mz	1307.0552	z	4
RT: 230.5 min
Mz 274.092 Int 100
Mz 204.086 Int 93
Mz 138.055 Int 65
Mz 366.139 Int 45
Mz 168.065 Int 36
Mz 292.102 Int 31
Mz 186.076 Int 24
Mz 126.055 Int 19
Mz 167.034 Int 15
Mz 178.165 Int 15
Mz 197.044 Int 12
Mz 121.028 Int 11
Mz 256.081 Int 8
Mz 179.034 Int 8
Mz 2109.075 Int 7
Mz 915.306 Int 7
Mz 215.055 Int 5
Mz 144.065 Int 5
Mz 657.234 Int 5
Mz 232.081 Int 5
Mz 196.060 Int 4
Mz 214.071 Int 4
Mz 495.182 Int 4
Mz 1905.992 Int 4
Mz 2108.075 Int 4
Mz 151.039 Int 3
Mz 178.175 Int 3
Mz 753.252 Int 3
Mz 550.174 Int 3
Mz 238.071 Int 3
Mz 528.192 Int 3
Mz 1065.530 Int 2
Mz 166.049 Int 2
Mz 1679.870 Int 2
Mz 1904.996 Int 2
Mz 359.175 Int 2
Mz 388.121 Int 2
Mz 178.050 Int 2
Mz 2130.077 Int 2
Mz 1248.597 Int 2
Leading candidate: unassigned
Measured neutral mass: 5224.192 Da

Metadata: Sample conditions: organism: Mus musculus; material: brain; treatment: untreated; extract: C18 desalting, MAX then HILIC glycopeptide enrichment. The digestion used trypsin. MS/MS on Orbitrap Fusion Lumos, fragmentation by HCD.